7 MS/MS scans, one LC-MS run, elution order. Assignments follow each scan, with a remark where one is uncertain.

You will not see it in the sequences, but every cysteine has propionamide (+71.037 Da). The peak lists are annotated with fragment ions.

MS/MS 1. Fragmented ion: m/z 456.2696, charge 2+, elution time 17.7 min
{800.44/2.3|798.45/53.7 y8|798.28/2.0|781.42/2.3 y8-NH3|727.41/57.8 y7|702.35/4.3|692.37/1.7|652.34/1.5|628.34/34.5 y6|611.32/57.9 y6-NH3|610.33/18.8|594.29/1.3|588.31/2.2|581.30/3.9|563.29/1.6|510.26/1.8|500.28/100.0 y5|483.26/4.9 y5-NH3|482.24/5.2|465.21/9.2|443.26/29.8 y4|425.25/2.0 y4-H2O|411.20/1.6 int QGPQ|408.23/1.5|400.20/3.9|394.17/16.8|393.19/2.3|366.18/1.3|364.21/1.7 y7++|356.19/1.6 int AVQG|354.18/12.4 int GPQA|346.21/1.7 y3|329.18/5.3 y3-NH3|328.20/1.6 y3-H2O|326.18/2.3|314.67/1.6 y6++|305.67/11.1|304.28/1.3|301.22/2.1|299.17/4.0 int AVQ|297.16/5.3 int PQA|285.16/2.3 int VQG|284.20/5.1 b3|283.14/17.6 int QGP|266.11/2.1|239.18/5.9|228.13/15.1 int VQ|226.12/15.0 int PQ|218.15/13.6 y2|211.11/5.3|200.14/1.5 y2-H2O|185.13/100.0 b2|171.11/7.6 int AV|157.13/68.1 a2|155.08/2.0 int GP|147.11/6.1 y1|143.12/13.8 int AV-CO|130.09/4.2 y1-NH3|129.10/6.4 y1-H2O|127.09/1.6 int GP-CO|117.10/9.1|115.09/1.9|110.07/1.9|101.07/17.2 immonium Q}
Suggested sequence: IAVQGPQAK
ID confidence: confident
Formula: C40H70N12O12; Theoretical neutral mass: 910.5236 Da; Residues whose order the peaks leave open: none

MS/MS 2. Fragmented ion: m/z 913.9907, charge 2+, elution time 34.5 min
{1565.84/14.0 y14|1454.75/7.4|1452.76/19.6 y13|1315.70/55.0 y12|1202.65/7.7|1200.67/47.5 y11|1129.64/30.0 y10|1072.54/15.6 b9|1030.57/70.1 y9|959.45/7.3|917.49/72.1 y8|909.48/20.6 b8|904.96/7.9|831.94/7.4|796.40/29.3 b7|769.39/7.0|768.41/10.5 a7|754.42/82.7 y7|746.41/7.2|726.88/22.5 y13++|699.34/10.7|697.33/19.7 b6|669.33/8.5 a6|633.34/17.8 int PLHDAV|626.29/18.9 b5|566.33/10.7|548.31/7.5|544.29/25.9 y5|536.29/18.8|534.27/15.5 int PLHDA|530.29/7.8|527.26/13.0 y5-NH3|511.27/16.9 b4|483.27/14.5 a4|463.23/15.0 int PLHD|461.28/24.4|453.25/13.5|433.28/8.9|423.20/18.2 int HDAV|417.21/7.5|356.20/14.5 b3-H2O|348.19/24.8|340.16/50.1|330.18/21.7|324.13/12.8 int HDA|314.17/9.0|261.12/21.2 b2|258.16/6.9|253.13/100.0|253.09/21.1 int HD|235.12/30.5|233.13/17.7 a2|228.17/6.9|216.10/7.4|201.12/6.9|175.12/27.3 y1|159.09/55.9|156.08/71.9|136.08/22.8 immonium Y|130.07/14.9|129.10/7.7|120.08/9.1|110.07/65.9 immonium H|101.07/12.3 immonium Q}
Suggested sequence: YPLHDAVIYPLPSGQR with an M+1 precursor
ID confidence: confident
Formula: C85H128N22O23; Theoretical neutral mass: 1824.9523 Da; Residues whose order the peaks leave open: Y1-P2, P10-L11, P12-Q15

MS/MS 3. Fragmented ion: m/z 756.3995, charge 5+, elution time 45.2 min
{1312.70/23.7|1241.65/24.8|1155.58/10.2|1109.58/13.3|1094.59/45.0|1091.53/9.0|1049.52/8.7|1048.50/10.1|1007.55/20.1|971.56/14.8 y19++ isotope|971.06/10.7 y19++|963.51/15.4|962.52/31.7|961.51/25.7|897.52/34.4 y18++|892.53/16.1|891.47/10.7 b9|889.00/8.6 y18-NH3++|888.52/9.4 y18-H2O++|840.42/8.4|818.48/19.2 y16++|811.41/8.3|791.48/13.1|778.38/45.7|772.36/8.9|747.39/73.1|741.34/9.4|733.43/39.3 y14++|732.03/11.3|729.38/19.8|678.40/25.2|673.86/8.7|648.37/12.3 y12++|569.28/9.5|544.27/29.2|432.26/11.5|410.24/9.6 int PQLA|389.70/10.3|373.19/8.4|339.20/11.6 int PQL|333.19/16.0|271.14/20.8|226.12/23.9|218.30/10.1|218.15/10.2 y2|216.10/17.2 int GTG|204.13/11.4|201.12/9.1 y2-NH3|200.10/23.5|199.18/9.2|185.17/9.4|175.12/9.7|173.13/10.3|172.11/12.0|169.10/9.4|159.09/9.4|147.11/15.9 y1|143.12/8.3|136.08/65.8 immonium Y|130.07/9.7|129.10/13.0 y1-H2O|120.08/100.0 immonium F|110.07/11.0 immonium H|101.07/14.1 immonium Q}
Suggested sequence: NNPQLAPVGEHVTDAQYFGTGLGIAVRPDNQALLAK with an M+3 precursor
ID confidence: possible
Alternative assignments: N[Deamidated]NPQLAPVGEHVTDAQYFGTGLGIAVRPDNQALLAK with an M+2 precursor - unlikely
The extra dalton could be deamidation or an isotope peak.

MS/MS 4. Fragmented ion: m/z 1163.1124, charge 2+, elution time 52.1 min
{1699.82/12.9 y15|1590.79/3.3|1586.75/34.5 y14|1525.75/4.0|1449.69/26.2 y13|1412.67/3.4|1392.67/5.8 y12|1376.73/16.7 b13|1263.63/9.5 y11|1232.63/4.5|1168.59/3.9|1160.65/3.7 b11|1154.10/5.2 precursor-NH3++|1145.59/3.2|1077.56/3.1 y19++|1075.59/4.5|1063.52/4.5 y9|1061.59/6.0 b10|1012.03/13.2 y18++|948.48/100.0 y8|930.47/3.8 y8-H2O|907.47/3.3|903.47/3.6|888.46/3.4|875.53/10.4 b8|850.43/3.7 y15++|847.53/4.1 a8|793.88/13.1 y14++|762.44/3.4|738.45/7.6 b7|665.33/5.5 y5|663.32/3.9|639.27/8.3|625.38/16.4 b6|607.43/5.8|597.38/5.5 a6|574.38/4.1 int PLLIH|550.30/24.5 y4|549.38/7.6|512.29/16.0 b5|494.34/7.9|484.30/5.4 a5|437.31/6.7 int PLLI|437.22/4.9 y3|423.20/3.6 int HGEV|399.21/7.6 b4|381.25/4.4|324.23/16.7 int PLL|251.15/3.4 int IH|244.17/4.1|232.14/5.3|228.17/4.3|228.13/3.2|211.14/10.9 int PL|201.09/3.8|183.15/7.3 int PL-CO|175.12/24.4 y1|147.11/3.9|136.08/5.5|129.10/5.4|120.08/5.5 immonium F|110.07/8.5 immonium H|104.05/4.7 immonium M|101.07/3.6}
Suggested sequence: IGMPLLIHGEVTDPSVDIFDR with an M+1 precursor
ID confidence: confident
Formula: C104H166N26O32S; Theoretical neutral mass: 2323.1882 Da; Residues whose order the peaks leave open: I1-G2, P14-V16, F19-D20

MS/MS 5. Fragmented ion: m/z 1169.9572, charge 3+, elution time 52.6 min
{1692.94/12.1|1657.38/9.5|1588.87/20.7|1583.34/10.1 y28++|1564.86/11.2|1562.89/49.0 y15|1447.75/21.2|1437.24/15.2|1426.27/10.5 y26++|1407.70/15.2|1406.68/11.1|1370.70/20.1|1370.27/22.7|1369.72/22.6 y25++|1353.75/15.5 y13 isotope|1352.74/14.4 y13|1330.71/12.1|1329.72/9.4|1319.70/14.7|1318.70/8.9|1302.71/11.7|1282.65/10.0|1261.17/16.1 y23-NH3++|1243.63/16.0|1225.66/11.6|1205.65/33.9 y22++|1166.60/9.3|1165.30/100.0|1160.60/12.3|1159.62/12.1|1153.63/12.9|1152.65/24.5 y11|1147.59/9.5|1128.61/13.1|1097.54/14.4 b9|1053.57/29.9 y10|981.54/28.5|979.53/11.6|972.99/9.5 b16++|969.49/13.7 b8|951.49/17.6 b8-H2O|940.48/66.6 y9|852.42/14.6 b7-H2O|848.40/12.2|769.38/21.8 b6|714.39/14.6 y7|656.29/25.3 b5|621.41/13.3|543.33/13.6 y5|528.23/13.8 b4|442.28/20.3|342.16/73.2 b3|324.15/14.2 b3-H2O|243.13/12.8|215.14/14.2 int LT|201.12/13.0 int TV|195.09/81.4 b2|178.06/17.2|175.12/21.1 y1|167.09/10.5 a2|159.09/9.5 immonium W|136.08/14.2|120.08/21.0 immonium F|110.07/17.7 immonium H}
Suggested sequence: GHFWQLTVQPIGWHQEPISIVLPEGNATPVR with an M+1 precursor
ID confidence: confident
Formula: C163H244N44O43; Theoretical neutral mass: 3505.8259 Da; Residues whose order the peaks leave open: G1-H2, T7-V8, P10-E16, P17-I18, S19-I20, P23-E24, G25-N26, A27-V30

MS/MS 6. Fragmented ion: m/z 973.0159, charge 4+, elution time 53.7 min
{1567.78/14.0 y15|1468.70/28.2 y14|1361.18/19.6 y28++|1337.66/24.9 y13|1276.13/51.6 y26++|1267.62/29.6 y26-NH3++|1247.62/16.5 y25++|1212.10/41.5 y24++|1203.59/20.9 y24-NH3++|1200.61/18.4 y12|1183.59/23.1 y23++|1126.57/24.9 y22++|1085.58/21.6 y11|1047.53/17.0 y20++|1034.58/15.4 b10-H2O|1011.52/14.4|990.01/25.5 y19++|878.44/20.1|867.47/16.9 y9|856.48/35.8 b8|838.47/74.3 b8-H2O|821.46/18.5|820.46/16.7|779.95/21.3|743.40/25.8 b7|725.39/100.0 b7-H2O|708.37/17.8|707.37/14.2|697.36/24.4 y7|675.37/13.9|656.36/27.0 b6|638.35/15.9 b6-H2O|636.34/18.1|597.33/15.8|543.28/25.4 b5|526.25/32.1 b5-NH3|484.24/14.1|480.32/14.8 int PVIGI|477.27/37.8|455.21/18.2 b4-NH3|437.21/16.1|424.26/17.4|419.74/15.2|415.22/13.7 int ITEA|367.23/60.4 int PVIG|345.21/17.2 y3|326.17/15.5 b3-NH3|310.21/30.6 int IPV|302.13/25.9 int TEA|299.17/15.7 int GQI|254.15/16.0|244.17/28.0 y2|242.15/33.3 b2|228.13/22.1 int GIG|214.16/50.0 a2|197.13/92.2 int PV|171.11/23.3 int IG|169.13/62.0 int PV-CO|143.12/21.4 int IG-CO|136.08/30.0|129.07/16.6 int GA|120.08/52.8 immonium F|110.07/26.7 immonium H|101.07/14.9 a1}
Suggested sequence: QITEALSIPVIGIGAGNGTDGQILVMHDAFGITGGHTPK with an M+3 precursor
ID confidence: confident
Formula: C171H277N47O54S; Theoretical neutral mass: 3885.0095 Da; Residues whose order the peaks leave open: Q1-I2, T3-A5, P9-I11, G12-I13, G18-T19, G21-L24, A29-F30, G31-I32, T33-H36, P38-K39

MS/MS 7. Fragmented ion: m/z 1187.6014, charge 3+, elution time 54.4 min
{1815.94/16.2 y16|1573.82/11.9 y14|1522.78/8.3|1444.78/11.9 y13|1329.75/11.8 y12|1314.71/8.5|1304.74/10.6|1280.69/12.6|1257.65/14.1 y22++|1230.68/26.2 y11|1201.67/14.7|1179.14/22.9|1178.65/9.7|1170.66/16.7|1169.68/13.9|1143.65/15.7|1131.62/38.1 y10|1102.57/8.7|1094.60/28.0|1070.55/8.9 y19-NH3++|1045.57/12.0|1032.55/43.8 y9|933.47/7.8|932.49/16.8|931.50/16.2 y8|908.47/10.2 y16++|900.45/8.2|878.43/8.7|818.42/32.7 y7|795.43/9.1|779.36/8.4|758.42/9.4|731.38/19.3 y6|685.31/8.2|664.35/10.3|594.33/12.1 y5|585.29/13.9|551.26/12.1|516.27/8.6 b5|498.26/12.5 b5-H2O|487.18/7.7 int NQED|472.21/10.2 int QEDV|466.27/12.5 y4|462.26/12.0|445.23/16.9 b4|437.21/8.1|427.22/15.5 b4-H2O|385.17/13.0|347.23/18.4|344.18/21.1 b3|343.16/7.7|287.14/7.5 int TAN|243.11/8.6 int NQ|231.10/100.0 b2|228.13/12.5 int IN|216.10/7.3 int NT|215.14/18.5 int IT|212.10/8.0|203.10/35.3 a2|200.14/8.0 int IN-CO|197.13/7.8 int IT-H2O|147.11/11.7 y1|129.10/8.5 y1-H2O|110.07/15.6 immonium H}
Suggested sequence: TEITANTSDIN[Deamidated]IEDLINQEDVVVTLSHQGYVK with an M+1 precursor
ID confidence: possible
Alternative assignments: TEITANTSDINIEDLINQEDVVVTLSHQGYVK with an M+2 precursor - unlikely; TEITAN[Deamidated]TSDINIEDLINQEDVVVTLSHQGYVK with an M+1 precursor - unlikely
The extra dalton could be deamidation or an isotope peak.

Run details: Digest: trypsin. Mass spectrometer: Q Exactive.